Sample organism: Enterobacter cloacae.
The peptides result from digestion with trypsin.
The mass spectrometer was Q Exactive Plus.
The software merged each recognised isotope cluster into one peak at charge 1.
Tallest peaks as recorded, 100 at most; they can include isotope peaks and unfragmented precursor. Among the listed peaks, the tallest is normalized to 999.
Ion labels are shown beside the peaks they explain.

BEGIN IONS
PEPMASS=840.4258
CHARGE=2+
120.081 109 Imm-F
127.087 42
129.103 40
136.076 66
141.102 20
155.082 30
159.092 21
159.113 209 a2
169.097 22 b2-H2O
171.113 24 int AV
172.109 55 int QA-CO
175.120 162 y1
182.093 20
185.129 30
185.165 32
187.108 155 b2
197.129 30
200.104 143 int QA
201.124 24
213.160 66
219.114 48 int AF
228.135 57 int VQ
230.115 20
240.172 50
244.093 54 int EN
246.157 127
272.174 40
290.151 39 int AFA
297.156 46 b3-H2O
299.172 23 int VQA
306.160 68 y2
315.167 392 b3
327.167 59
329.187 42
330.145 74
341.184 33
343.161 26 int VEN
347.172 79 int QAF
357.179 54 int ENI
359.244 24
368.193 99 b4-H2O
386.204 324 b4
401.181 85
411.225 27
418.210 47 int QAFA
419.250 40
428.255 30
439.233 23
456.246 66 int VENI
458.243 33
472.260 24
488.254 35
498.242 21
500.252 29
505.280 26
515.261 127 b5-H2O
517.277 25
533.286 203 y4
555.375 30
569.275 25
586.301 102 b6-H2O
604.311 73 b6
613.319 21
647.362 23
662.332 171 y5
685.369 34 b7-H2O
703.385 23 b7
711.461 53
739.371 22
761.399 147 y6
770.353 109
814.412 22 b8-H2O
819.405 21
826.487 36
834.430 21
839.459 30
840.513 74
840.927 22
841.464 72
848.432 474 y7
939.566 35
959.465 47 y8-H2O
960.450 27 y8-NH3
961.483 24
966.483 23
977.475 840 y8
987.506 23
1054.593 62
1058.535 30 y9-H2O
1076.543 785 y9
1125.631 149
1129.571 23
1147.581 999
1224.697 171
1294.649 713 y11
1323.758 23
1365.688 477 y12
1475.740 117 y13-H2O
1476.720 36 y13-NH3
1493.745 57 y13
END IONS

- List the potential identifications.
  SVQAFAVESVENIMR
Assignment confidence: firm, 99%

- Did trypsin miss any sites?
  The peptide contains none.